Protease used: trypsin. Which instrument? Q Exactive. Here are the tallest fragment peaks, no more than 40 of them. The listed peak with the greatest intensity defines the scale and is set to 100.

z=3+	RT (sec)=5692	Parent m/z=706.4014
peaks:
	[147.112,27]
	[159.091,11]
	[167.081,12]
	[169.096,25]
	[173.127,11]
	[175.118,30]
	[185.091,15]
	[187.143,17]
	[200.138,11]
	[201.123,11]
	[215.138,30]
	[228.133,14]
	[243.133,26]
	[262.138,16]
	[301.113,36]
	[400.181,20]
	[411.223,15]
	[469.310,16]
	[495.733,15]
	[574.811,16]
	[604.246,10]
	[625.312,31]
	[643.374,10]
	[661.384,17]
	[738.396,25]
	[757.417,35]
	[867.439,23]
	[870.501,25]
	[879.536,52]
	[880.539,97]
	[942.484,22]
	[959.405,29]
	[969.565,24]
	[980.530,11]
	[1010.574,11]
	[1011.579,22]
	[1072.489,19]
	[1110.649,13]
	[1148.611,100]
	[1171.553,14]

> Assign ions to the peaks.
y1+ (175.118), int(PALE) (411.223), y10++ (574.811), y5+ (625.312), b6+ (643.374), y6+ (738.396), b7+ (757.417), y7+ (867.439), b8+ (870.501), b9+ (969.565), y8+ (980.530), y10+ (1148.611)

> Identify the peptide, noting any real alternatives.
- KISSVQNIVPALEIANQHR 0.99
Probably mixed in: DGQVMPVPNVVVR/2 at m/z 705.38, with b3+ (301.113), b4+ (400.181), y8+ (879.536), y9+ (1010.574)